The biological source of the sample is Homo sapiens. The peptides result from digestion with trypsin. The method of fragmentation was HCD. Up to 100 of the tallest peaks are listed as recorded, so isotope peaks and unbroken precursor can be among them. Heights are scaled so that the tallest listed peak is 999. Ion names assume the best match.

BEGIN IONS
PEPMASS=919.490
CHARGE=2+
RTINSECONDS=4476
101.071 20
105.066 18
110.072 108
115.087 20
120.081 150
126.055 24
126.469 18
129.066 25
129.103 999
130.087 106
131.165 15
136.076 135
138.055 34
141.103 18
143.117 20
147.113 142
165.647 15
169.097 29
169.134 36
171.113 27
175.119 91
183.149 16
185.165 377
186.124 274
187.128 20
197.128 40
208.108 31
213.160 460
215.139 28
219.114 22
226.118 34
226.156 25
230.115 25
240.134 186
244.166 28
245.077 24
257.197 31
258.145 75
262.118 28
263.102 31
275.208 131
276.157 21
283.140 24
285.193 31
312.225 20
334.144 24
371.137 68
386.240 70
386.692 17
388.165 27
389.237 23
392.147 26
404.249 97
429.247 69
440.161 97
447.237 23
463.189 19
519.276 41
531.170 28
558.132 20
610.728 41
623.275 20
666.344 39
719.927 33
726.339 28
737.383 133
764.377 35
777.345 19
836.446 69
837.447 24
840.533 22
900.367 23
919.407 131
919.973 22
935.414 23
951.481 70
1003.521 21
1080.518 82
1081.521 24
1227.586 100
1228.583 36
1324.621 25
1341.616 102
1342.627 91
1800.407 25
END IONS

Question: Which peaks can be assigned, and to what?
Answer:
y1 147.11
y2 275.21
y3 404.25
y4 519.28
y5 666.34
y6 737.38
y7 836.45
y8 951.48
y9 1080.52
y10 1227.59
y11 1341.62
b2 213.16
b3 312.23
y1-H2O 129.10
y1-NH3 130.09
y2-H2O 257.20
y3-H2O 386.24
y11-NH3 1324.62
a2 185.17
internal VGK 285.19
internal FED 392.15
internal GKNF 447.24
imm F 120.08
y7 iso1 837.45
y9 iso1 1081.52
y10 iso1 1228.58
y11 iso1 1342.63

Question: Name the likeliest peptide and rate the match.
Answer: VLVGKNFEDVAFDEKK (prob. 0.99)

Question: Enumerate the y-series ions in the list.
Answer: y1, y2, y3, y4, y5, y6, y7, y8, y9, y10 and y11.

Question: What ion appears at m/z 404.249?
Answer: Peak m/z 404.249 -> y3: the last 3 residues (EKK), charge 1+.